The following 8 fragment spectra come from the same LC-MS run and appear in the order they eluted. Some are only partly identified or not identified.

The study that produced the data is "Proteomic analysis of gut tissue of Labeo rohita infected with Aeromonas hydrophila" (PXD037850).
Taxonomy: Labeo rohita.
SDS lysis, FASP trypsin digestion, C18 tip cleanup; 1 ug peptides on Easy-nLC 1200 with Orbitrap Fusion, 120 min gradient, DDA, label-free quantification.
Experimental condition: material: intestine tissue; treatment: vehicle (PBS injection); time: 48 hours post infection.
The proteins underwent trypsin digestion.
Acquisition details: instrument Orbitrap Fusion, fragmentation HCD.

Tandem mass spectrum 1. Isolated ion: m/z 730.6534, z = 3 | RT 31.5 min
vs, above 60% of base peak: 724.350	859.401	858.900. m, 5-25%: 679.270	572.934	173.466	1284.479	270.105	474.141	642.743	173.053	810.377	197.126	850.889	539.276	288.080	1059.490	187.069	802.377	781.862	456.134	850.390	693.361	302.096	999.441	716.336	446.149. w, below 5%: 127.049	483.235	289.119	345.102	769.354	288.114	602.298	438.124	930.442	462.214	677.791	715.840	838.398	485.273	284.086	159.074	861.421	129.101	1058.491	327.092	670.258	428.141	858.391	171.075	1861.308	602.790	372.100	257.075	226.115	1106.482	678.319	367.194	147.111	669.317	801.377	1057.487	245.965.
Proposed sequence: GDDGEPGDPGTDNNRP(+15.99)GPPGPR
Probability: 20%
Alternative assignments: GDDGEPGDPGTDNNRPGPP(+15.99)GPR (20%)
Fragment ions, assuming the first:
internal GT	159.074
internal P(+15.99)G	171.075
b2	173.053
internal GE	187.069
internal PGD	270.105
internal DGE-H2O	284.086
b3	288.080
internal DGE	302.096
b4-H2O	327.092
b4	345.102
a5	446.149
b5-H2O	456.134
b5	474.141
y10++	539.276
y7	693.361
y14-NH3++	715.840
y14-NH3++ M+1	716.336
y14++	724.350
y15++	781.862
y16++	810.377
y17-NH3++	850.390
y17-NH3++ M+1	850.889
y17++	858.900
y17++ M+1	859.401

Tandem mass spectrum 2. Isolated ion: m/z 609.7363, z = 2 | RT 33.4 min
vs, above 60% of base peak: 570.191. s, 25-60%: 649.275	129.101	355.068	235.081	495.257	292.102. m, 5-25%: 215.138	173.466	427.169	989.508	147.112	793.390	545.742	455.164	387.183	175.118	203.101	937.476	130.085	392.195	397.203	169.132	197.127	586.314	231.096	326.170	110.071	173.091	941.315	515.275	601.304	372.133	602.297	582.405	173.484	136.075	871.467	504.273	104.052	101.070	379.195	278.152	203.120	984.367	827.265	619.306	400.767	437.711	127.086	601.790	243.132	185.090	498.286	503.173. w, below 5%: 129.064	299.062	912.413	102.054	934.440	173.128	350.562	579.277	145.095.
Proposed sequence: HN(-17.03)GYDPC(+57.02)NMK
Probability: 75%
Fragment ions:
imm. M	104.052
imm. H	110.071
y1-H2O	129.101
y1-NH3	130.085
imm. Y	136.075
y1	147.112
b2	235.081
y2	278.152
b3	292.102
internal PC(+57.02)N	372.133
y3	392.195
a4	427.169
b4	455.164
internal PC(+57.02)NM	503.173
b5	570.191
y5	649.275
b7	827.265
b8	941.315

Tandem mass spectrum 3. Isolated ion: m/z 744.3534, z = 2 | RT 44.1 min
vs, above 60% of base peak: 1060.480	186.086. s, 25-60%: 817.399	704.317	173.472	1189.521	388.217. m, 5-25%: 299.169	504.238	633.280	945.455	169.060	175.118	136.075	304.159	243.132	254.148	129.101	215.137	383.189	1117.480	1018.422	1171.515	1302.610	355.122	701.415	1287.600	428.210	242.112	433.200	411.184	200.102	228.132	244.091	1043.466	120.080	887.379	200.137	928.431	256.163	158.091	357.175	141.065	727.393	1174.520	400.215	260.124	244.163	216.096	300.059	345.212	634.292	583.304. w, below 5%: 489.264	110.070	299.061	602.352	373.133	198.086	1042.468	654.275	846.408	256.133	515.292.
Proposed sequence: ANLEN(+0.98)QIAEAEER
Probability: 99%
Modified residues: deamidation on N5; Calculated monoisotopic mass: 1486.6900 Da
Fragment ions:
a2	158.091
b2-NH3	169.060
y1	175.118
b2	186.086
internal NL-CO	200.137
internal LE-CO	215.137
internal N(+0.98)Q-CO	216.096
internal NL	228.132
internal LE	243.132
internal N(+0.98)Q	244.091
b3	299.169
y2	304.159
internal EN(+0.98)Q-H2O	355.122
internal NLE	357.175
internal EN(+0.98)Q	373.133
a4	400.215
b4-NH3	411.184
b4	428.210
y3	433.200
y4	504.238
y5	633.280
y6	704.317
y7	817.399
y8-NH3	928.431
y8	945.455
y9-H2O	1042.468
y9-NH3	1043.466
y9	1060.480
y10-H2O	1171.515
y10	1189.521
y11	1302.610

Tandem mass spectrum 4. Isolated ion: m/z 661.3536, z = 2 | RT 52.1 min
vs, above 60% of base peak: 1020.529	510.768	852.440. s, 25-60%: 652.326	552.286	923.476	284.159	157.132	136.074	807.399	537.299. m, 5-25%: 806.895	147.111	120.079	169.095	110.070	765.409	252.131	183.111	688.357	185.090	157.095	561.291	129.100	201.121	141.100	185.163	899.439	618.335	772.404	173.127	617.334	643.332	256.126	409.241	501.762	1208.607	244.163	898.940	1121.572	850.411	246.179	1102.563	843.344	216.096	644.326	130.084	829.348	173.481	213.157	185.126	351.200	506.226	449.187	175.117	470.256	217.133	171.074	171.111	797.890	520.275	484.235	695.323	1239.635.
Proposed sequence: LSTPASIN(+0.98)QYVK
Probability: 99%
Modified residues: deamidation on N8; Calculated monoisotopic mass: 1320.6925 Da; Protein: trypsin (ROHU_005031, A0A498LRA4)
Fragment ions:
y1-H2O	129.100
y1-NH3	130.084
imm. Y	136.074
internal PA-CO	141.100
y1	147.111
internal PA	169.095
a2	173.127
b2-H2O	183.111
b2	201.121
y2	246.179
internal PAS	256.126
b3-H2O	284.159
y3	409.241
b5	470.256
internal PASIN(+0.98)	484.235
y9-H2O++	501.762
y9++	510.768
y4-NH3	520.275
y4	537.299
y10-H2O++	552.286
y10++	561.291
y5	652.326
y6	765.409
y7	852.440
y8	923.476
y9	1020.529
y10	1121.572
y11	1208.607

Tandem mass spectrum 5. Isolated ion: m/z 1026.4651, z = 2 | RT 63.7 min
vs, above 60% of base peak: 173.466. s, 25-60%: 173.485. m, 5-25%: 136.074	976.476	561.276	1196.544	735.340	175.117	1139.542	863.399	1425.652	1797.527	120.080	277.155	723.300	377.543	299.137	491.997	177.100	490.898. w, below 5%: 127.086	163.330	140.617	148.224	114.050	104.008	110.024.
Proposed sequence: IGYYENDGYLQSSPSMAR as its M+1 isotope
Probability: 90%
Modified residues: none; Calculated monoisotopic mass: 2049.9102 Da
Fragment ions:
imm. Y	136.074
y1	175.117
y5	561.276
b6-NH3	723.300
y7	735.340
y8	863.399
y9	976.476
y10	1139.542

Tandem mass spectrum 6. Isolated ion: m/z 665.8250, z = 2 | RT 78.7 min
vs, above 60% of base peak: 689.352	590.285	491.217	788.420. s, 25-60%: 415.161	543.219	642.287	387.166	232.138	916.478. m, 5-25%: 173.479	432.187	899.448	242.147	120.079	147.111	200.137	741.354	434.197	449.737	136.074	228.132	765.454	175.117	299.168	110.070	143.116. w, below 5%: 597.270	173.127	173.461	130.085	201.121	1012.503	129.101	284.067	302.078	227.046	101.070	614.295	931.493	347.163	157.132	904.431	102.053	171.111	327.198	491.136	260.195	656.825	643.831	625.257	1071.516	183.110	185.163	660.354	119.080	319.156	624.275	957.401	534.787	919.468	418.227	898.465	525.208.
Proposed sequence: C(+39.99)TGLQVVVGSDGR
Probability: 75%
Fragment ions:
imm. Q	101.070
internal GL-CO	143.116
internal GL	171.111
y1	175.117
internal QV-CO	200.137
b2-H2O	227.046
internal QV	228.132
y2	232.138
internal LQ	242.147
b3-H2O	284.067
internal GLQ	299.168
b3	302.078
internal QVV	327.198
y3	347.163
a4	387.166
b4	415.161
y4	434.197
y9-H2O++	449.737
y5	491.217
b5-H2O	525.208
y11-H2O++	534.787
b5	543.219
y6	590.285
a6	614.295
b6-H2O	624.275
b6-NH3	625.257
b6	642.287
y7	689.352
b7	741.354
y8	788.420
y9-H2O	898.465
y9-NH3	899.448
y9	916.478

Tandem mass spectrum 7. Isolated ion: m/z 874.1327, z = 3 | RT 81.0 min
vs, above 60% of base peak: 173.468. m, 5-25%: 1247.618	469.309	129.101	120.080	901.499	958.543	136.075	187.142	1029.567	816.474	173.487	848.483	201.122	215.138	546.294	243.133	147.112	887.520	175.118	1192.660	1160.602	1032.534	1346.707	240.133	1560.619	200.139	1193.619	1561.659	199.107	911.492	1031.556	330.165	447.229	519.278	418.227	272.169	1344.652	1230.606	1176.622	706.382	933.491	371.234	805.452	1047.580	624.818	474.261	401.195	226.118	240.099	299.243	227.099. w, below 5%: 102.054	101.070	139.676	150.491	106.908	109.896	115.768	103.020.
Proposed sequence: KPAAASQSAVGTGSAAAYAAAAILTAEAK as its M+2 isotope
Probability: 90%
Modified residues: none; Calculated monoisotopic mass: 2617.3711 Da; Protein: Methyl-CpG-binding protein 2 (H4Q32_007810, A0ABQ8MH50)
Fragment ions:
imm. Q	101.070
imm. E	102.054
y1-H2O	129.101
imm. Y	136.075
y1	147.112
y2-H2O	200.139
y2-NH3	201.122
y3-NH3	330.165
y4	418.227
y5	519.278
y8	816.474
y9	887.520
b10	911.492
y10	958.543
y12	1192.660

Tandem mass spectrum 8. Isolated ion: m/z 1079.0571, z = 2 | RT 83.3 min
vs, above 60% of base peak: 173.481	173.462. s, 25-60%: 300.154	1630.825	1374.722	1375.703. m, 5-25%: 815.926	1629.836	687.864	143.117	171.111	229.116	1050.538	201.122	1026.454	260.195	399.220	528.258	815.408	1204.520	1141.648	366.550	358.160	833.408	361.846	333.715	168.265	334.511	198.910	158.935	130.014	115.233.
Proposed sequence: AVEVEPSAPNLNTN(+0.98)DVFVLK
Probability: 45%
Alternative assignments: AVEVEPSAPNLN(+0.98)TNDVFVLK (40%)
Fragment ions, assuming the first:
a2	143.117
b2	171.111
y2	260.195
b3	300.154
internal EVE	358.160
b4	399.220
b5	528.258
y12++	687.864
y15++	815.408
y9	1050.538
y12	1374.722
y15	1629.836